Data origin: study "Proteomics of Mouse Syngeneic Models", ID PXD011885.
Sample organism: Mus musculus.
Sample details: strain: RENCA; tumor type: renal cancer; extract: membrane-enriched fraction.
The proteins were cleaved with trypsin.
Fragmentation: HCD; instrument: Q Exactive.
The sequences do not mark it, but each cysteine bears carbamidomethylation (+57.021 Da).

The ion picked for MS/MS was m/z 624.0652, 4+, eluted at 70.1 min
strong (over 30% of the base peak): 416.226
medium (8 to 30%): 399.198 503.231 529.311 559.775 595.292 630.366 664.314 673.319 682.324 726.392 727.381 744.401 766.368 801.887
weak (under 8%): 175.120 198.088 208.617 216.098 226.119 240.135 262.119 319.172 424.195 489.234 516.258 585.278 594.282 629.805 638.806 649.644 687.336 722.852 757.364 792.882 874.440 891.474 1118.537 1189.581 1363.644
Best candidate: ASPQHSPHYLASSPAAFNTLPSGR (99%)
Elemental formula: C110H165N33O34
Matched intensity: 87%
Bond coverage: 13 of 23
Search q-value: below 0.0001
Protein: Nuclear pore membrane glycoprotein 210 (Nup210, Q9QY81)
Location: 1847-1870
Species: Mus musculus
Residues the ladder does not order: A1-Y9, P14-A15, S22-G23
Explained peaks:
ion	m/z
y(1)	175.120
int. NT-H2O	198.088
y(4)^2+	208.617
int. NT	216.098
int. PQ	226.119
int. PAA	240.135
int. FN	262.119
y(3)	319.172
y(4)-NH3	399.198
y(4)	416.226
b(9)^2+	503.231
y(5)	529.311
b(10)^2+	559.775
b(11)^2+	595.292
b(12)-H2O^2+	629.805
y(6)	630.366
b(12)^2+	638.806
b(13)-H2O^2+	673.319
b(13)^2+	682.324
y(7)-H2O	726.392
y(7)-NH3	727.381
y(7)	744.401
b(15)-H2O^2+	757.364
b(15)^2+	766.368
b(16)-H2O^2+	792.882
b(16)^2+	801.887
y(8)-NH3	874.440
y(8)	891.474
b(10)	1118.537
b(11)	1189.581
b(13)	1363.644